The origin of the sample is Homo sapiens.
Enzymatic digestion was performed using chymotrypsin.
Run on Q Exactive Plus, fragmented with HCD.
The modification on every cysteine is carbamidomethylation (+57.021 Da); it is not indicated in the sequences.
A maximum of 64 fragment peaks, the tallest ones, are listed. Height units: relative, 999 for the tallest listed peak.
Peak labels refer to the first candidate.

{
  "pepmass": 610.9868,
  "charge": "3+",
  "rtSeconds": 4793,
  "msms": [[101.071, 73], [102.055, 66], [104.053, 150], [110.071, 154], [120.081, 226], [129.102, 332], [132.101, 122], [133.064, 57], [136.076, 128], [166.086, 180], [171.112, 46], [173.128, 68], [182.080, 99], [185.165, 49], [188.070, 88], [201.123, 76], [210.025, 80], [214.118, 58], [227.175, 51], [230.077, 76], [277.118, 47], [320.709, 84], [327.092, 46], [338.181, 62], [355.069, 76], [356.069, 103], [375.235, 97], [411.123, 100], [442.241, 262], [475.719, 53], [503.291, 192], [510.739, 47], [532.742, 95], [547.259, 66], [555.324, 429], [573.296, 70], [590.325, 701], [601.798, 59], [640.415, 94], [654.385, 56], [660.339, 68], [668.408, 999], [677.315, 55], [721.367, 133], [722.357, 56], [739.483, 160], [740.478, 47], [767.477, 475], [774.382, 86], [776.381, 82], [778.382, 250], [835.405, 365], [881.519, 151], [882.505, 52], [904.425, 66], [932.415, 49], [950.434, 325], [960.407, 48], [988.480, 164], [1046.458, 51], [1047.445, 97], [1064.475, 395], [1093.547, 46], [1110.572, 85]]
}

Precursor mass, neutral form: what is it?
Applying (m/z − 1.00728) × 3 yields 1829.939 Da.

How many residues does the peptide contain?
Length: 17 residues.

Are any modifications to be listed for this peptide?
Affirmative: deamidation on N9.

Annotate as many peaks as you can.
132.10 -> y1, 375.24 -> y3, 503.29 -> y4, 590.33 -> y5, 721.37 -> y6, 778.38 -> y7, 835.41 -> y8, 950.43 -> y9, 475.72 -> y9++, 1064.48 -> y10, 532.74 -> y10++, 442.24 -> b4, 555.32 -> b5, 668.41 -> b6, 767.48 -> b7, 881.52 -> b8, 201.12 -> y2-H2O, 573.30 -> y5-NH3, 932.42 -> y9-H2O, 1046.46 -> y10-H2O, 1047.45 -> y10-NH3, 640.42 -> a6, 739.48 -> a7, 214.12 -> internal-VN, 227.18 -> internal-IL, 230.08 -> internal-NN[Deamidated], 101.07 -> imm Q, 104.05 -> imm M

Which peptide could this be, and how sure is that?
GRIDILVNN[Deamidated]GGMSQRSL
Match confidence: very strong

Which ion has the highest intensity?
m/z 668.408 represents b6, namely the first 6 residues (GRIDIL), charge 1+.

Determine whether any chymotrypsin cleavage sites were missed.
Cleavage did not occur after L6; the total is 1.

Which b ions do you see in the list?
b4, b5, b6, b7 and b8.